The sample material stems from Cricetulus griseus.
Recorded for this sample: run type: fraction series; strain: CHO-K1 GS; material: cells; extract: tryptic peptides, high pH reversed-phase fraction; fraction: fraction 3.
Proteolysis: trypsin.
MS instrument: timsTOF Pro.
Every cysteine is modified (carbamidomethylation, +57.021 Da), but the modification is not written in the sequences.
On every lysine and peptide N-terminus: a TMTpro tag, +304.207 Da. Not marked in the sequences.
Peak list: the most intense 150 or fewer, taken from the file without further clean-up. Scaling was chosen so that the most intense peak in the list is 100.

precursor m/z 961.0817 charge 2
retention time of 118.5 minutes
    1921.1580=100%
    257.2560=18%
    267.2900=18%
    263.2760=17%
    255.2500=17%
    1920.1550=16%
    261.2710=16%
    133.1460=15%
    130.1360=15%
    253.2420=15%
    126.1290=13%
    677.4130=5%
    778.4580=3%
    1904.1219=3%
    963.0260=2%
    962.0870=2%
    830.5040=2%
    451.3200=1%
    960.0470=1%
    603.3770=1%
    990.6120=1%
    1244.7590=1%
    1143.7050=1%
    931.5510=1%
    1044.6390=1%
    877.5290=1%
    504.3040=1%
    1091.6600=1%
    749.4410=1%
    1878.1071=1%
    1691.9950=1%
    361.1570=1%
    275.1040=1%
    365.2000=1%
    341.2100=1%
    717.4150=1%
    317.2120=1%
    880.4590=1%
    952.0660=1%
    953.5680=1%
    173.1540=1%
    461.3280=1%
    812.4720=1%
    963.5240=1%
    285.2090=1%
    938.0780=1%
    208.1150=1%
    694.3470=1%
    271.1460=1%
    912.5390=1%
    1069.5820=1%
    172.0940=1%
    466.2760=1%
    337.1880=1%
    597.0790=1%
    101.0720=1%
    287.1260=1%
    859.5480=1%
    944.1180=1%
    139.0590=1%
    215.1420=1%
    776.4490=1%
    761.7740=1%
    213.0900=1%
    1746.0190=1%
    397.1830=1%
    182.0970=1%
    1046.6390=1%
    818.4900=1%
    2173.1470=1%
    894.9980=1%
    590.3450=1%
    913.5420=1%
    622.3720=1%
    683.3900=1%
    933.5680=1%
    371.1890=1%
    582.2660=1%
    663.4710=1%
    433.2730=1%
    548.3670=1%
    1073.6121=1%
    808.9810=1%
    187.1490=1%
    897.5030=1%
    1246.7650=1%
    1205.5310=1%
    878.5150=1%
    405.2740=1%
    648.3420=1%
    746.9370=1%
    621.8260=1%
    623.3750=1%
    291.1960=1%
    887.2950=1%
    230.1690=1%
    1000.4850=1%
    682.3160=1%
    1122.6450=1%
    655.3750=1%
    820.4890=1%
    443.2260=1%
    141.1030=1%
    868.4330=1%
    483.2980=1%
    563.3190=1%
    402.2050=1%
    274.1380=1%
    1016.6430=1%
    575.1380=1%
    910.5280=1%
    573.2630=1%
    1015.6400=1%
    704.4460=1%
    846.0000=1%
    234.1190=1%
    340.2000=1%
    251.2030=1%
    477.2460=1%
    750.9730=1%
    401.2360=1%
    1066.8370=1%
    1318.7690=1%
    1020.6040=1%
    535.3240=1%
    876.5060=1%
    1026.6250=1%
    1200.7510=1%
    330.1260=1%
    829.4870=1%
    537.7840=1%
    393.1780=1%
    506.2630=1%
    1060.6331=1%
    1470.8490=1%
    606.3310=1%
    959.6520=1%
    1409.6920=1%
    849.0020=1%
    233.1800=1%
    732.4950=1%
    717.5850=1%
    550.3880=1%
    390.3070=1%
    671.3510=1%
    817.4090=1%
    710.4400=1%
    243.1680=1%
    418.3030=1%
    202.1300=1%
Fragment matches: 451.3200 -> y1; 677.4130 -> y3; 778.4580 -> y4; 877.5290 -> y5; 990.6120 -> y6; 1091.6600 -> y7; 433.2730 -> b2; 504.3040 -> b3; 603.3770 -> b4; 717.4150 -> b5; 830.5040 -> b6; 931.5510 -> b7; 1044.6390 -> b8; 1143.7050 -> b9; 1244.7590 -> b10; 1470.8490 -> b12; 1026.6250 -> b8-H2O; 405.2740 -> a2; 1016.6430 -> a8; 1921.1580 -> p; 126.1290 -> tag reporter; 130.1360 -> tag reporter; 133.1460 -> tag reporter
Leading candidate: GAAVNLTLVTPEK 0.90
Modifications: only the fixed ones; Chemical formula: C74[13C]14H151N17[15N]4O25; Theoretical neutral mass: 1920.1541 Da; Matched intensity: 52%; Bonds covered: 10 of 12; Observed mass: 1920.149 Da; Order not shown by the fragments: G1-A2, P11-E12